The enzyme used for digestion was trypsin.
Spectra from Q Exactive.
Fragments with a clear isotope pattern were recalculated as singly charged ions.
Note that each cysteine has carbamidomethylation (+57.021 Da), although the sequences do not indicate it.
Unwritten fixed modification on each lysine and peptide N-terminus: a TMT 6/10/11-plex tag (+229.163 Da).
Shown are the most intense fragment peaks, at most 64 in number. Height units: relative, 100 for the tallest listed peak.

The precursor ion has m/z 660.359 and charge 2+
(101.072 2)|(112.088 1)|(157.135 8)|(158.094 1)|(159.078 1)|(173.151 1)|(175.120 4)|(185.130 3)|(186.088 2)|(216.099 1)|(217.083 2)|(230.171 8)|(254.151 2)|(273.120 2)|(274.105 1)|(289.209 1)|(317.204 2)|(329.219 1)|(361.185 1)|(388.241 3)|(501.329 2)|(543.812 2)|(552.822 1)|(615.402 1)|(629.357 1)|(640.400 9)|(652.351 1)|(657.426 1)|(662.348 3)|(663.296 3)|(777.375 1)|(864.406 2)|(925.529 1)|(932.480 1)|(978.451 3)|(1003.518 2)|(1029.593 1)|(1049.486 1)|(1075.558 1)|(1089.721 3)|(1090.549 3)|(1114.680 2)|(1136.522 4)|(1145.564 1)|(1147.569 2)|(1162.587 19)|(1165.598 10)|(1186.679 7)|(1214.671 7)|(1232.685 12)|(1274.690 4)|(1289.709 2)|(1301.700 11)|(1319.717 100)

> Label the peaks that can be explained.
663.296 -> y7; 932.480 -> y9 +LR; 1003.518 -> y10 +A; 317.204 -> b1 +S; 388.241 -> b2 +A; 501.329 -> b3 +L; 657.426 -> b4 +R; 1029.593 -> b8; 543.812 -> b9++ +G; 1214.671 -> b10 +Q; 216.099 -> y2-H2O; 217.083 -> y2-NH3; 273.120 -> y3-H2O; 274.105 -> y3-NH3; 640.400 -> b4-NH3; 925.529 -> b7-NH3; 289.209 -> a1; 1186.679 -> a10; 1319.717 -> precursor; 101.072 -> imm Q; 112.088 -> imm R-NH3; 230.171 -> cleaved tag

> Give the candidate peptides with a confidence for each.
SALRPSTSGQS [secure]

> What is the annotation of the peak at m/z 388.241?
That's b2 at m/z 388.241, in other words the first 2 residues (SA), charge 1+.

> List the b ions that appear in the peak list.
b1, b2, b3, b4, b8, b9 and b10.